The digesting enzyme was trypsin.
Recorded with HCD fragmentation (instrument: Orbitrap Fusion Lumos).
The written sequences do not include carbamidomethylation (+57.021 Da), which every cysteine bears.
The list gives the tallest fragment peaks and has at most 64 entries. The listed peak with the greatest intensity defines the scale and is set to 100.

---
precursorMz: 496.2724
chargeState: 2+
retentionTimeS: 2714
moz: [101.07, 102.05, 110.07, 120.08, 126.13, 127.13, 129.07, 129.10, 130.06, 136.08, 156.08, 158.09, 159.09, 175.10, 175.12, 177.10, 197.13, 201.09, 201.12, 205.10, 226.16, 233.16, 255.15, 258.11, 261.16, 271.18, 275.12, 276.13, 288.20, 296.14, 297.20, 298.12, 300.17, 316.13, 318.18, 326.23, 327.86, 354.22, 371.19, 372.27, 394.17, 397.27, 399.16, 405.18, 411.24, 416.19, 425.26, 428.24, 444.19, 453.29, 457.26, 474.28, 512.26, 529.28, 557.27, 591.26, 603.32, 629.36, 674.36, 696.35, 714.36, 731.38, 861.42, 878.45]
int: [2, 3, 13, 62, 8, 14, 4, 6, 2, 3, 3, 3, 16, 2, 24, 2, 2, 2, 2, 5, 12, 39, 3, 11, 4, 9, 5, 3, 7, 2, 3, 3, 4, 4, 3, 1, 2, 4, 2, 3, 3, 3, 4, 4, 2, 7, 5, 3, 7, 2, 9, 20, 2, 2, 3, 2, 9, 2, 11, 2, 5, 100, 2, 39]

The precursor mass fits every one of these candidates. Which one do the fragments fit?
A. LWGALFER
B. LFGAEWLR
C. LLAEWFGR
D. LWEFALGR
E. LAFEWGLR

B, which is LFGAEWLR.

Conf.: confident, 99%
Ion assignments:
731.38	y6
120.08	Imm-F
233.16	a2
878.45	y7
175.12	y1
474.28	y3
159.09	Imm-W
258.11	int. GAE
674.36	y5
603.32	y4
271.18	y2-NH3
457.26	y3-NH3
288.20	y2
444.19	int. GAEW
205.10	int. FG
714.36	y6-NH3
405.18	int. FGAE
300.17	b3-H2O
129.07	int. GA
261.16	b2
316.13	int. EW
318.18	b3
276.13	int. FGA
298.12	int. EW-H2O
158.09	y1-NH3
102.05	Imm-E
177.10	int. FG-CO
201.09	int. AE
861.42	y7-NH3
101.07	int. GA-CO